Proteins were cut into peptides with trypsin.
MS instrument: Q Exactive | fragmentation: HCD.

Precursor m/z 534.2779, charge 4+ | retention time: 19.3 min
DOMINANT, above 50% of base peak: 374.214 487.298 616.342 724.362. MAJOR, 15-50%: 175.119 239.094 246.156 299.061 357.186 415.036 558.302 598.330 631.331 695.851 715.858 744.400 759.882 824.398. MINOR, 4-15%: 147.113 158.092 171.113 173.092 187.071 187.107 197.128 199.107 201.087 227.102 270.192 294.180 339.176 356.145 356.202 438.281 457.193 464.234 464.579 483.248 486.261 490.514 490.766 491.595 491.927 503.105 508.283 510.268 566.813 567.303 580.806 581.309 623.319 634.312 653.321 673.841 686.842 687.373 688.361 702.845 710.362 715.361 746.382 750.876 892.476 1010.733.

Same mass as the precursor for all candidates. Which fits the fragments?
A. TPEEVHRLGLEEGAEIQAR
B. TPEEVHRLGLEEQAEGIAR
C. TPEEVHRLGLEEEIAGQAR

(A)

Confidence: near certain, 99%
Assignments: {"y1-NH3": 158.092, "a2": 171.113, "int(AE-CO)": 173.092, "y1": 175.119, "int(EG)": 187.071, "b2": 199.107, "int(AE)": 201.087, "int(PE)": 227.102, "y2": 246.156, "int(RL)": 270.192, "int(PEE)": 356.145, "y3-H2O": 356.202, "y3-NH3": 357.186, "y3": 374.214, "b4": 457.193, "b12+++": 464.234, "b13+++": 483.248, "y4": 487.298, "b9++": 510.268, "b10-NH3++": 558.302, "b10++": 566.813, "y5-H2O": 598.330, "y5": 616.342, "b11++": 631.331, "b12-H2O++": 686.842, "y6": 687.373, "b12++": 695.851, "b13-H2O++": 715.361, "b13-H2O++ isotope": 715.858, "b13++": 724.362, "y7": 744.400, "b14-H2O++": 750.876, "b14++": 759.882, "b15++": 824.398}